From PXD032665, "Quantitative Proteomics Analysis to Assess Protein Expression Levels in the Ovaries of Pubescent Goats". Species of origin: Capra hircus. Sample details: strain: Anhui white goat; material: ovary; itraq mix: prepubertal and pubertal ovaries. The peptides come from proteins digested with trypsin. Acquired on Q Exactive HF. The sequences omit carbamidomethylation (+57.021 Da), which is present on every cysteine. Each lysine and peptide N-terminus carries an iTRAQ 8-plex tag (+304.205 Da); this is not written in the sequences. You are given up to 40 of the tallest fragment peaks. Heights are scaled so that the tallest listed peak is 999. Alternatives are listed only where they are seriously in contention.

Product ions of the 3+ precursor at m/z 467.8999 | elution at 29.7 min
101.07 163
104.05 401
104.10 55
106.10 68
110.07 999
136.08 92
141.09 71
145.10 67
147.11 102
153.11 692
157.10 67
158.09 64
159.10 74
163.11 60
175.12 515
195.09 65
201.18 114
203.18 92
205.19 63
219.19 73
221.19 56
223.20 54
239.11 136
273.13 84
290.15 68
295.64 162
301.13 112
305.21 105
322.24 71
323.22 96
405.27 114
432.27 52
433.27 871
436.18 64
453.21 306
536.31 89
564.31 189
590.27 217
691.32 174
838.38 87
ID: QMFTHYDR
Estimated confidence: 99%
Alternative assignments: none close
Modifications: only the fixed ones | Monoisotopic mass: 1400.6814 Da | Error: -2.5 ppm | Matched intensity: 69% | Bonds covered: 7 of 7 | Peptide ends: one end was not made by the enzyme
Peak assignments: 110.07 is imm H | 433.27 is b1 | 175.12 is y1 | 104.05 is imm M | 453.21 is y3 | 590.27 is y4 | 564.31 is b2 | 691.32 is y5 | 101.07 is imm Q | 295.64 is y4++ | 239.11 is TH internal | 405.27 is a1 | 301.13 is HY internal | 136.08 is imm Y | 536.31 is a2 | 838.38 is y6 | 290.15 is y2 | 158.09 is y1-NH3 | 436.18 is y3-NH3